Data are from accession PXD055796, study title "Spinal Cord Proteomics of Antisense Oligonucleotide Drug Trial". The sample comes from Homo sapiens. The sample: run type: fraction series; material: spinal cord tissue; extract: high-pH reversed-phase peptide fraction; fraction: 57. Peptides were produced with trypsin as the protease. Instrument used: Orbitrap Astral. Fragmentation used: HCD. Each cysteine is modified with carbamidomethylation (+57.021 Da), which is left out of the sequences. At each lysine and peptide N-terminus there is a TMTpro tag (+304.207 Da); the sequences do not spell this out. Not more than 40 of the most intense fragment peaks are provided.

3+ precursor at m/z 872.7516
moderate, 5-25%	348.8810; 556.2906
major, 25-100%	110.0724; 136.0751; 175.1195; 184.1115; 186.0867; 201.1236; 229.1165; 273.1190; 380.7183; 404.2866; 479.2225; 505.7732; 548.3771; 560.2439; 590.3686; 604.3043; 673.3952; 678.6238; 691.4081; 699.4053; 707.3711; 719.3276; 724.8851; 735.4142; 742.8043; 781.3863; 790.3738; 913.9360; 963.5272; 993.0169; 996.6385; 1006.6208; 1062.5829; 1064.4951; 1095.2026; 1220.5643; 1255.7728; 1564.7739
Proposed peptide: VWTSGQVEEYDLDADDINSR [90%]
Chemical formula: C106[13C]7H171N27[15N]2O42
Calculated mass: 2615.2312 Da
Precursor mass error: +0.7 ppm
Explained intensity: 37%
Bonds covered: 9 of 19
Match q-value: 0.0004
Source protein: Aquaporin-1 (AQP1, P29972)
Location: 244-263
Protein's organism: Homo sapiens
Neutral mass: 2615.233 Da
Order taken from the database: S4-Q6, E8-D13, D16-S19
Interpreted peaks:
| m/z | ion |
|---|---|
| 175.1195 | y1 |
| 604.3043 | y5 |
| 719.3276 | y6 |
| 790.3738 | y7 |
| 404.2866 | b1 |
| 590.3686 | b2 |
| 691.4081 | b3 |
| 963.5272 | b6 |
| 1062.5829 | b7 |
| 673.3952 | b3-H2O |
| 273.1190 | SGQ internal |
| 136.0751 | imm Y |